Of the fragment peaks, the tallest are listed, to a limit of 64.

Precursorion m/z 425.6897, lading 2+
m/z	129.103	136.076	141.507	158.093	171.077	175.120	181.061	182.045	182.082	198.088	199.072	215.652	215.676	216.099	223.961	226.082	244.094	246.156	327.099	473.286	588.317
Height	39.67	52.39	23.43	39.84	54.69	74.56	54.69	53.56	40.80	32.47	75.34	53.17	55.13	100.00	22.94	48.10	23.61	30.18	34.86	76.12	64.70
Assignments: 175.120 = y1; 246.156 = y2; 473.286 = y4; 588.317 = y5; 158.093 = y1-NH3; 199.072 = b2-CH4SO
Candidate: DM(+15.99)DNLAR [near certain, 99%]
Formula: C32H55N11O14S | Theoretical neutral mass: 849.3651 Da | Precursor mass error: -0.3 ppm | Explained intensity: 34% | Bonds covered: 4 of 6 | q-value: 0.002 | Order not shown by the fragments: D1-M2, N4-L5

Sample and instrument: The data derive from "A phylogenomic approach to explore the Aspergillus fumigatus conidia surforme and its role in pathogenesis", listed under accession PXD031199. Experimental condition: material: conidial surface peptides (trypsin shaving); medium: potato dextrose agar. Cleavage enzyme: trypsin. Measurements were performed with Q Exactive HF as the instrument.